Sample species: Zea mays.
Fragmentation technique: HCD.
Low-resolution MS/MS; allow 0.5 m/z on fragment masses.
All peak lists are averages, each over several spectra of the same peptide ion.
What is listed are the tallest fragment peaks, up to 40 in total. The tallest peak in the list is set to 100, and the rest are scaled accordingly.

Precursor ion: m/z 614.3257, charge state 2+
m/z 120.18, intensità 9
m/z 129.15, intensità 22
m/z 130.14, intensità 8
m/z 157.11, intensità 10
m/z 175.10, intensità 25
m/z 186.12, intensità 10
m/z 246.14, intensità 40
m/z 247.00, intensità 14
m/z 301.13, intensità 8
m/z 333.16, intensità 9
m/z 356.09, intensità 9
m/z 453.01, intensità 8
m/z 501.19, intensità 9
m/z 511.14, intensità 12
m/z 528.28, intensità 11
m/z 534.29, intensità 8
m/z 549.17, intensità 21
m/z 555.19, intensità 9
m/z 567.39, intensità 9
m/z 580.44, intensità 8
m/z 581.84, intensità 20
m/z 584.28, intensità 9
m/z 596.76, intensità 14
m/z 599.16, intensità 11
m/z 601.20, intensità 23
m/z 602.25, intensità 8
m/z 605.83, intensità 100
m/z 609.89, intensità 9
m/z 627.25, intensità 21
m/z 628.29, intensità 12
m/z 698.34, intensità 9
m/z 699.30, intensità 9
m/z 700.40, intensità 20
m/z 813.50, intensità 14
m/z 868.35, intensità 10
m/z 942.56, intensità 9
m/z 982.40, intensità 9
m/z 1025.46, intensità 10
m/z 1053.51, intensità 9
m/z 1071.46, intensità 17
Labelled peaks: 246.14 [y2] | 175.10 [y1] | 601.20 [y6] | 129.15 [a1] | 627.25 [b5] | 700.40 [y7] | 1071.46 [y10] | 813.50 [y8] | 511.14 [b4-NH3] | 628.29 [b5 M+1] | 528.28 [b4] | 157.11 [y1-H2O] | 868.35 [b8] | 1053.51 [b10] | 942.56 [y9] | 584.28 [y6-NH3] | 982.40 [b9] | 301.13 [y6²⁺] | 602.25 [y6 M+1]
Proposed peptide: REELVPSGNAR
Match confidence: 99%
Close rivals: none
Mods: none; Formula: C50H86N18O18; Share of listed intensity explained: 48%; Bond coverage: 8 of 10